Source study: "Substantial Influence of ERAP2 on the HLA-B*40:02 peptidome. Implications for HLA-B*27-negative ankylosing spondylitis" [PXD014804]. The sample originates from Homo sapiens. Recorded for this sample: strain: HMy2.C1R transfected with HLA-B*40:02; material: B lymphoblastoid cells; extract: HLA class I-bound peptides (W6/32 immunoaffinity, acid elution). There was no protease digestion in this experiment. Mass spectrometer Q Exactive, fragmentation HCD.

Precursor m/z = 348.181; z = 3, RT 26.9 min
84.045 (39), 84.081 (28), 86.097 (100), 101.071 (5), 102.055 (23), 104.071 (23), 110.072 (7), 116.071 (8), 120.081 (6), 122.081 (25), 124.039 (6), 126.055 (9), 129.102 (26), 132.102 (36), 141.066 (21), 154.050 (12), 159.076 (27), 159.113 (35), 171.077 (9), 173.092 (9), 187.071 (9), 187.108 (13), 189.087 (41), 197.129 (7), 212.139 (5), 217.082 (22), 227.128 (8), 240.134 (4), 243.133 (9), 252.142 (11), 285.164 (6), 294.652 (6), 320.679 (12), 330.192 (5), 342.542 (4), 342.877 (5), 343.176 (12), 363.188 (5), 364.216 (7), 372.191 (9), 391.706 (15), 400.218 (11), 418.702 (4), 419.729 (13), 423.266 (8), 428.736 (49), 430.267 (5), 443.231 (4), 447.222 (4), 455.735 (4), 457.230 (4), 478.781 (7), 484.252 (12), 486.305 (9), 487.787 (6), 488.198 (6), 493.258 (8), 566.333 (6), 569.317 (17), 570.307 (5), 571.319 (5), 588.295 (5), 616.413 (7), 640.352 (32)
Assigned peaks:
| m/z | ion |
|---|---|
| 132.10 | y(1) |
| 569.32 | y(5) |
| 285.16 | y(5)++ |
| 640.35 | y(6) |
| 320.68 | y(6)++ |
| 217.08 | b(2) |
| 189.09 | a(2) |
| 84.05 | Imm-E-H2O |
| 86.10 | Imm-L/I |
| 102.06 | Imm-E |
| 110.07 | Imm-H |
Candidates:
#1 SESVAGSHRL | probable, 90%
Modifications: none
Chemical formula: C42H71N15O16
Calculated monoisotopic mass: 1041.5203 Da
Matched intensity: 37%
Bonds covered: 4 of 9
From protein: Homeodomain-interacting protein kinase 3 (HIPK3, Q9H422)
Measured neutral mass: 1041.521 Da